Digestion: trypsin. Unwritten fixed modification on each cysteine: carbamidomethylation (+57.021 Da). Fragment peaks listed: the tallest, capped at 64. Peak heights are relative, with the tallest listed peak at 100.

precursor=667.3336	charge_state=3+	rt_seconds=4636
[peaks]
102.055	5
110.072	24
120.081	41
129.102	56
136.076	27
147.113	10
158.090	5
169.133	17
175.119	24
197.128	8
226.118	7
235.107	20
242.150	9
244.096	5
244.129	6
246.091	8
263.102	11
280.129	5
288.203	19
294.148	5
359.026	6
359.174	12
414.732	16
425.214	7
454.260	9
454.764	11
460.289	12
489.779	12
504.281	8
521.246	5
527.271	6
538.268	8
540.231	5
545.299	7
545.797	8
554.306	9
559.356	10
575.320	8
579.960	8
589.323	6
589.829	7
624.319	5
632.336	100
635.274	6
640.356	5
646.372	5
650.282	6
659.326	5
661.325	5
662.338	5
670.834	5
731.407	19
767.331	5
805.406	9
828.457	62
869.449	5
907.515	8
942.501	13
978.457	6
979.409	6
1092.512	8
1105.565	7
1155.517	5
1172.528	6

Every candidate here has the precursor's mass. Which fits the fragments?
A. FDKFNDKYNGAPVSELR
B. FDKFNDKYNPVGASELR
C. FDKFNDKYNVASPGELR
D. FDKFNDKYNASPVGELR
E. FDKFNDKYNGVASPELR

B, that is, FDKFNDKYNPVGASELR.

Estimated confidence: near certain, 99%
Ion assignments: 175.119 is y1, 288.203 is y2, 504.281 is y4, 575.320 is y5, 632.336 is y6, 731.407 is y7, 828.457 is y8, 414.732 is y8 2+, 942.501 is y9, 1105.565 is y10, 805.406 is y14 2+, 869.449 is y15 2+, 263.102 is b2, 538.268 is b4, 767.331 is b6, 1172.528 is b9, 158.090 is y1-NH3, 244.129 is y4-NH3 2+, 1155.517 is b9-NH3, 235.107 is a2, 661.325 is p-H2O 3+, 169.133 is PV-CO internal, 197.128 is PV internal, 102.055 is imm. E, 120.081 is imm. F, 136.076 is imm. Y